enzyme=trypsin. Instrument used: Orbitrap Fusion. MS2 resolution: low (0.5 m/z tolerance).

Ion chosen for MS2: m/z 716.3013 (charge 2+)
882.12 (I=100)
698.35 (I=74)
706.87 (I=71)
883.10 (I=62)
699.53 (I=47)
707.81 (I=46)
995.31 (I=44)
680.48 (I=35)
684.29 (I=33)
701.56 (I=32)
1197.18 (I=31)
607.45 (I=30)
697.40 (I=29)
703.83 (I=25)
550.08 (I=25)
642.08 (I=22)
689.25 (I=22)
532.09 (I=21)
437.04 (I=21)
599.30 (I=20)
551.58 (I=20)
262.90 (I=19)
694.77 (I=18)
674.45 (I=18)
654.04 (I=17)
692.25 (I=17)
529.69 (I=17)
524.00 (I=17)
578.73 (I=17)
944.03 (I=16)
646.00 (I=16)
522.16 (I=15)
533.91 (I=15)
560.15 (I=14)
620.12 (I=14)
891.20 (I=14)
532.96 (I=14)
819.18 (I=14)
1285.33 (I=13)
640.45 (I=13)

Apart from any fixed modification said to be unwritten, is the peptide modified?
Yes, as follows: oxidation on M11.

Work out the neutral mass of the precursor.
1430.588 Da, where the mass equals 2 times (m/z − 1.00728).

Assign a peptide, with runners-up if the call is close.
FSSDLGDDATM(ox)EK
Confidence in the match: 99%

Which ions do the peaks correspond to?
437.04	b(4)
522.16	a(5)
524.00	y(4)
532.09	b(5)-H2O
550.08	b(5)
599.30	y(11)^2
692.25	y(6)-H2O
706.87	prec-H2O^2
819.18	b(8)-H2O
882.12	y(8)
883.10	y(8) M+1
995.31	y(9)
1197.18	y(11)
1285.33	b(12)

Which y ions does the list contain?
y4, y8, y9 and y11.

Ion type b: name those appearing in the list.
b4, b5 and b12.